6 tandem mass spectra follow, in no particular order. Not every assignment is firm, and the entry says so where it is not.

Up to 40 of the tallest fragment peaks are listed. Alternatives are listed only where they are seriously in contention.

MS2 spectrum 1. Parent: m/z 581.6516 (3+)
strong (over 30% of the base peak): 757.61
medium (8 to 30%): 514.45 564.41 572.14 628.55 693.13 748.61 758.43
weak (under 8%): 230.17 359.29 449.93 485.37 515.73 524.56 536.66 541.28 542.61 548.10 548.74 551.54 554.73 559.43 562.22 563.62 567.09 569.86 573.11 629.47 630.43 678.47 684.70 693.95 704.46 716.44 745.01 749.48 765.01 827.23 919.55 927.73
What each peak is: 230.17 -> b2 | 359.29 -> b3 | 449.93 -> y7^2 | 514.45 -> y8^2 | 572.14 -> y9^2 | 628.55 -> y10^2 | 693.13 -> y11^2 | 716.44 -> b6 | 748.61 -> y12-18^2 | 757.61 -> y12^2
Possible identities: {"TKEEIN(deam)ELNRVIQR": "95%"}
Theoretical neutral mass: 1741.9323 Da
Bonds covered: 6 of 13

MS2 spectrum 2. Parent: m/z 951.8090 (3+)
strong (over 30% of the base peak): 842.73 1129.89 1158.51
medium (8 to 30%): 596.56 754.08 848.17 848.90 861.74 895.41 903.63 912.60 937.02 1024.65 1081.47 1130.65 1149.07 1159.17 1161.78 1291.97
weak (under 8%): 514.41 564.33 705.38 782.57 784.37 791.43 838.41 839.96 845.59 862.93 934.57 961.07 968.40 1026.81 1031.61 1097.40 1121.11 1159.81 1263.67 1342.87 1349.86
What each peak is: nothing assigned
Possible identities: none found

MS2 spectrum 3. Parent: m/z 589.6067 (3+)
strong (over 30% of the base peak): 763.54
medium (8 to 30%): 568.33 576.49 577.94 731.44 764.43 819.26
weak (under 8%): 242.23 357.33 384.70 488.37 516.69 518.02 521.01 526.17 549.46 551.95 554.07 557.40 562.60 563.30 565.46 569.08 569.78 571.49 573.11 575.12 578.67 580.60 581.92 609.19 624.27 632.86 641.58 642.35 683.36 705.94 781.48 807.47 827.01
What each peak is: nothing assigned
Possible identities: unidentified

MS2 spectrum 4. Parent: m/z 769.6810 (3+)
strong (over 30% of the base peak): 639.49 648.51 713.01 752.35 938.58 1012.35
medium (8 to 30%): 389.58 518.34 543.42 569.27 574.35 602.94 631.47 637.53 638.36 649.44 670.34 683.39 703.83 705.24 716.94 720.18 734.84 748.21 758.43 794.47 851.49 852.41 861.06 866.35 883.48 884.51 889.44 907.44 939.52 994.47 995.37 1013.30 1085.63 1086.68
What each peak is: 518.34 -> y4 | 543.42 -> y9^2 | 569.27 -> b4 | 602.94 -> b10-18^2 | 631.47 -> y5 | 639.49 -> y11-18^2 | 648.51 -> y11^2 | 713.01 -> y12^2 | 752.35 -> b6-18 | 794.47 -> y6 | 851.49 -> y7 | 866.35 -> b7-17 | 883.48 -> b7 | 938.58 -> y8 | 939.52 -> y8 13C | 994.47 -> b8-18 | 1012.35 -> b8 | 1013.30 -> b8 13C | 1085.63 -> y9
Possible identities: {"QC(cam)C(triox)ESNLEPLFSGYIETLR": "80%", "none of these": "20%"}

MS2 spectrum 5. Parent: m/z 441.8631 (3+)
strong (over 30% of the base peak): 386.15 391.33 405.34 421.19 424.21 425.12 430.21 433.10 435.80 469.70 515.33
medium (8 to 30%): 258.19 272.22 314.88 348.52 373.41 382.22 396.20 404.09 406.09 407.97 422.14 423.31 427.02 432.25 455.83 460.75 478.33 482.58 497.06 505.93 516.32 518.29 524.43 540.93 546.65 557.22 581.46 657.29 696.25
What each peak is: 272.22 -> y2 | 314.88 -> y5^2 | 386.15 -> y3 | 405.34 -> b7^2 | 435.80 -> precursor-18^3 | 469.70 -> b8^2 | 478.33 -> y8^2 | 515.33 -> y4 | 516.32 -> y4 13C | 696.25 -> b6
Possible identities: {"GC(pam)HPDDIENPR": "70%", "none of these": "30%"}

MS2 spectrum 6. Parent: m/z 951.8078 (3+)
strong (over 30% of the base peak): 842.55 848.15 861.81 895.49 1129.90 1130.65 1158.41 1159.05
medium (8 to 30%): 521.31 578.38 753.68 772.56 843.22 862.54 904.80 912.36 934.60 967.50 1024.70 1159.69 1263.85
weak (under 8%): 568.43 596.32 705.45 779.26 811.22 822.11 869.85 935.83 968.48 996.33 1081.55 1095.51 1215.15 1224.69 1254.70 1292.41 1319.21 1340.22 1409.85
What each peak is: 521.31 -> b6-18 | 568.43 -> a7 | 578.38 -> b7-18 | 596.32 -> b7 | 705.45 -> y16^2 | 753.68 -> y26^3 | 772.56 -> y27^3 | 842.55 -> y29^3 | 848.15 -> y19^2 | 861.81 -> y30^3 | 895.49 -> y31^3 | 912.36 -> y21^2 | 967.50 -> y11 | 968.48 -> y11 13C | 996.33 -> y23^2 | 1024.70 -> y12 or y24^2 | 1095.51 -> y13 | 1129.90 -> y26^2 | 1158.41 -> y27^2 | 1159.69 -> b14 | 1224.69 -> y14 | 1340.22 -> b32^2 | 1409.85 -> y16
Possible identities: {"GLTGPIGPP(ox)GPAGAP(ox)GDKGEAGPSGPAGPTGAR": "35%", "none of these": "65%"}

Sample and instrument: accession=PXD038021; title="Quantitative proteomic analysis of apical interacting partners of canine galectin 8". Taxon: Canis lupus familiaris. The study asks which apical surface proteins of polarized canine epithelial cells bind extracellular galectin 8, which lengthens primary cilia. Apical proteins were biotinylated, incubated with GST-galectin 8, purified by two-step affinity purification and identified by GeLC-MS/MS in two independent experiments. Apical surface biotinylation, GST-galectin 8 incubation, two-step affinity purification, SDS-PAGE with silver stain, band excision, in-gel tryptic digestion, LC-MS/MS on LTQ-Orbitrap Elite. Sample details: treatment: GST-galectin 8 pull-down; extract: apical biotinylation and two-step affinity purification. For digestion, trypsin was used. Note that the data were acquired on LTQ Orbitrap Elite with CID fragmentation. Low-resolution MS/MS; allow 0.5 m/z on fragment masses.